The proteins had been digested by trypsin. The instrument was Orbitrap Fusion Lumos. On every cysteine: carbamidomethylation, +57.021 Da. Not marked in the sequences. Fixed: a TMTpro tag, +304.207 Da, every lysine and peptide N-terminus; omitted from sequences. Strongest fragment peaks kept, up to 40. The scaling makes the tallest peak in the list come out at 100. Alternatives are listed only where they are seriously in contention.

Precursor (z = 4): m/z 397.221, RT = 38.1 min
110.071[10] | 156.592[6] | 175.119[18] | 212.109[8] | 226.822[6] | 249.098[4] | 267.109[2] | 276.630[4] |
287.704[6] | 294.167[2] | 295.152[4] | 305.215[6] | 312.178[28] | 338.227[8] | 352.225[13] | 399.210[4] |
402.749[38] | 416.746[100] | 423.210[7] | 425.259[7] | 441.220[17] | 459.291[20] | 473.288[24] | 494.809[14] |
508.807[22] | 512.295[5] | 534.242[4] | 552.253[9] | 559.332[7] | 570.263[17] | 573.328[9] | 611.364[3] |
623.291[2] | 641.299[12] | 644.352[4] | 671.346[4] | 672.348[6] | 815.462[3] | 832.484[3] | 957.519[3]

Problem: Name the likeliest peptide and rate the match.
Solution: {"LREEIAEQ[Deamidated]HR": "very high"}

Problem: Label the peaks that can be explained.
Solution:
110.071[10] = H immonium | 156.592[6] = y2++ | 175.119[18] = y1+ | 212.109[8] = unassigned | 226.822[6] = unassigned | 249.098[4] = unassigned | 267.109[2] = Q[Deamidated]H internal | 276.630[4] = y4-H2O++ |
287.704[6] = b2++ | 294.167[2] = y2-H2O+ | 295.152[4] = unassigned | 305.215[6] = cleaved tag | 312.178[28] = y2+ | 338.227[8] = unassigned | 352.225[13] = b3++ | 399.210[4] = unassigned |
402.749[38] = unassigned | 416.746[100] = b4++ | 423.210[7] = y3-H2O+ | 425.259[7] = unassigned | 441.220[17] = y3+ | 459.291[20] = unassigned | 473.288[24] = b5++ | 494.809[14] = unassigned |
508.807[22] = b6++ | 512.295[5] = unassigned | 534.242[4] = unassigned | 552.253[9] = y4-H2O+ | 559.332[7] = unassigned | 570.263[17] = y4+ | 573.328[9] = b7++ | 611.364[3] = unassigned |
623.291[2] = y5-H2O+ | 641.299[12] = y5+ | 644.352[4] = unassigned | 671.346[4] = unassigned | 672.348[6] = unassigned | 815.462[3] = b4-NH3+ | 832.484[3] = b4+ | 957.519[3] = unassigned

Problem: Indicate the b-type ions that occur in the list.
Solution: b2, b3, b4, b5, b6 and b7.

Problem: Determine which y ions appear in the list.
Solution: y1, y2, y3, y4 and y5.

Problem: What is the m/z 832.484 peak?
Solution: Peak m/z 832.484 -> b4+: the first 4 residues (LREE), charge 1+.

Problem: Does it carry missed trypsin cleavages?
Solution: 1 missed: after R2.